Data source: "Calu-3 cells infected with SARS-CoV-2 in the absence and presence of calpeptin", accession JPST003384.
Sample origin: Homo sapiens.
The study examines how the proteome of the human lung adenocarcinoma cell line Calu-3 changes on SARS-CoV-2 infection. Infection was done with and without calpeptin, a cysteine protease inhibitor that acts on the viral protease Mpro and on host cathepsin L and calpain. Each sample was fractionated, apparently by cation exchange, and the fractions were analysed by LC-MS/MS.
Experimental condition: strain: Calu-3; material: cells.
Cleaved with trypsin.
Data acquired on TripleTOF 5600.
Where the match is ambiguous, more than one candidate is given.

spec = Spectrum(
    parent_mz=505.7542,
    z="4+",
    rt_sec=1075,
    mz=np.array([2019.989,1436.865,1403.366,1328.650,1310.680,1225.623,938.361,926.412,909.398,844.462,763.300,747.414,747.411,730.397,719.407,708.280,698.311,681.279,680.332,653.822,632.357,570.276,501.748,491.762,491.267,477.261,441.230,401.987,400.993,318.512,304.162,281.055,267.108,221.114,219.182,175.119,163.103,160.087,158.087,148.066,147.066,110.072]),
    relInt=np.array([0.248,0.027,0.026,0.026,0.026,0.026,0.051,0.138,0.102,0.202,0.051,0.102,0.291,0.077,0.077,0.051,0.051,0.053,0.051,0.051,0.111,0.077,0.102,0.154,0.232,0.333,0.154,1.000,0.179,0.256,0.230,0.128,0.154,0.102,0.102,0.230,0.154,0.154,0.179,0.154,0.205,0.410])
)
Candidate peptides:
  [+304.2054]-GRDNPHINNEQHER (99%)
Elemental formula: C75[13C]7H130N31[15N]O28; Mass error: -3.0 ppm; Share of listed intensity explained: 31%; Bonds covered: 7 of 13; Source protein: Isoform 2 of Coiled-coil domain-containing protein 50 (CCDC50, Q8IVM0-2); Residues: 212-225
Peak identities: imm. H = 110.072, b4 = 747.411, b6(2+) = 491.267, y1 = 175.119, y2 = 304.162, b5 = 844.462, y7 = 926.412, y3(2+) = 221.114, y7-17 = 909.398, a4 = 719.407